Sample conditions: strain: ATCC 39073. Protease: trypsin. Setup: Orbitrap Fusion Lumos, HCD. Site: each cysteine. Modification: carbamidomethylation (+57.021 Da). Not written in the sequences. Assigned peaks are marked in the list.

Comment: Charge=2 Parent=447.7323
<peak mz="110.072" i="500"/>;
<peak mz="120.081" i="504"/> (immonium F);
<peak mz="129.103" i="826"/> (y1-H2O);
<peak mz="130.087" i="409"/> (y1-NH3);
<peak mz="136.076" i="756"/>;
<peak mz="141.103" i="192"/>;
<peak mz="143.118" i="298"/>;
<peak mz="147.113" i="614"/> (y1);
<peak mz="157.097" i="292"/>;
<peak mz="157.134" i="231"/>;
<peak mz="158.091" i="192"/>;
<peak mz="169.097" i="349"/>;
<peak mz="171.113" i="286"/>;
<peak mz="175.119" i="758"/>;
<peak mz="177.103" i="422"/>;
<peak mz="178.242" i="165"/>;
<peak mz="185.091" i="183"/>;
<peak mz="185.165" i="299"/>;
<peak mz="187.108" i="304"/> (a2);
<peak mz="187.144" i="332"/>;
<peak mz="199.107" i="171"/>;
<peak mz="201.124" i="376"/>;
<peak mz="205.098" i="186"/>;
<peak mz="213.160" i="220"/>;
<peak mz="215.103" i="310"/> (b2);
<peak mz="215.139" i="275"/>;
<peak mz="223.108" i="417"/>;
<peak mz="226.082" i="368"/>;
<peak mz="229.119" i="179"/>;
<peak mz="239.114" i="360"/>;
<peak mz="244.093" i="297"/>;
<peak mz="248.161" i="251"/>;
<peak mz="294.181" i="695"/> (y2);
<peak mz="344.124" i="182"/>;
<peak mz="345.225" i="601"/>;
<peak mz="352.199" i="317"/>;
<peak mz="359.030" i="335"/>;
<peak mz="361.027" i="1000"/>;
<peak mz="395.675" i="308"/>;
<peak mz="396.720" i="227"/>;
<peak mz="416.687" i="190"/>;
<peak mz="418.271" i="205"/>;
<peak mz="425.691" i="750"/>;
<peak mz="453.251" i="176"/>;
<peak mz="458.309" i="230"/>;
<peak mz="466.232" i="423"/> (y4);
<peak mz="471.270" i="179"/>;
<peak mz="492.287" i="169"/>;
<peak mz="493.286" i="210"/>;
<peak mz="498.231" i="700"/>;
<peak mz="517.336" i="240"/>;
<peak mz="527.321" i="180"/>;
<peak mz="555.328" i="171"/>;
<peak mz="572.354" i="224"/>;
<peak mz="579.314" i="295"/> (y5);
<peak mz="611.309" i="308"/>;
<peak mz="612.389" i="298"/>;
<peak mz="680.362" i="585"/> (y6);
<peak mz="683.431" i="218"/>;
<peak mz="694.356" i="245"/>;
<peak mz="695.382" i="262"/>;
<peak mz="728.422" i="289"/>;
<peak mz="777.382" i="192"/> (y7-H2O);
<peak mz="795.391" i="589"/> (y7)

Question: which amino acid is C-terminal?
Lysine, K.

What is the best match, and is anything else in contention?
VDTLGDFK
Estimated confidence: firm, 99%
Other candidates: -

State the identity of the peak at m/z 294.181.
m/z 294.181 = y2; the last 2 residues (FK), charge 1+.